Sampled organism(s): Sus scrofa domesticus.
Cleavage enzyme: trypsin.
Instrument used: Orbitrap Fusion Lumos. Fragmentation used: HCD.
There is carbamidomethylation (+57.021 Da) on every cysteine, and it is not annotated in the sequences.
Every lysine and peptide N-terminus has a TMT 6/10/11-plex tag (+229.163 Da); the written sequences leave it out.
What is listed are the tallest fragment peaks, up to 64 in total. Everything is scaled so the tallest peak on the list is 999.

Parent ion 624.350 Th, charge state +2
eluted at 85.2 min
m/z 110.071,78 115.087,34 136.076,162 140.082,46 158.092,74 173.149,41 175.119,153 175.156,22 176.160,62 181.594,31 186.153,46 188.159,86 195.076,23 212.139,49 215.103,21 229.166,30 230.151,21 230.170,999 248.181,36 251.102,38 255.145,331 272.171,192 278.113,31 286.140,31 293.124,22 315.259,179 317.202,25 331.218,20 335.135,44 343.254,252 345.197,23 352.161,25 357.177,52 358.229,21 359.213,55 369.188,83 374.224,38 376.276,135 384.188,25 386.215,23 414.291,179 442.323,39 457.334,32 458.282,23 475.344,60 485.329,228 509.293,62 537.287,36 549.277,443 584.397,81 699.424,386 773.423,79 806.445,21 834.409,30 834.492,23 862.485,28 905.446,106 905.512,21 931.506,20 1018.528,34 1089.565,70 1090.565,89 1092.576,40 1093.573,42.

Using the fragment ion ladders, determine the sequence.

The precursor, m/z 624.350 with charge state 2+, has neutral mass 1246.685 Da.

We read the y series from the C-terminus, starting from water plus a proton (19.018):
y1 175.119: +156.101 = R
y2 272.171: +97.052 = P
y3 386.215: +114.044 = N
y4 549.277: +163.062 = Y
y? 834.409: +285.132 = a gap that fits E + R, or V + W (order open)
y? 905.446: +71.037 = A
What is left from the last y ion to MH+: 342.25 = L/I with the terminal +229.16

b fragments, read from the N-terminus, starting with one proton (1.007):
b1 343.254: +342.247 = L/I with the terminal +229.16
b2 414.291: +71.037 = A
b3 485.329: +71.038 = A
b4 584.397: +99.068 = V
b5 699.424: +115.027 = D
b6 862.485: +163.061 = Y
Beyond the last b ion, up to the whole peptide (MH+, less water): 367.20 = a gap (residues unknown)

The match is IAAVDYNPR (calculated mass 1246.687 Da). The mass differences alone cannot distinguish L from I.

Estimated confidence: secure, 99%
Ions assigned: 175.119: y1 +R, 272.171: y2 +P, 386.215: y3 +N, 549.277: y4 +Y, 834.409: y7 +AVD, 905.446: y8 +A, 343.254: b1 +I, 414.291: b2 +A, 485.329: b3 +A, 584.397: b4 +V, 699.424: b5 +D, 862.485: b6 +Y, 158.092: y1-NH3, 255.145: y2-NH3, 369.188: y3-NH3, 315.259: a1, 457.334: a3, 834.492: a6, 215.103: internal VD, 278.113: internal YN, 286.140: internal AVD, 357.177: internal AAVD, 136.076: imm Y, 230.170: tag ion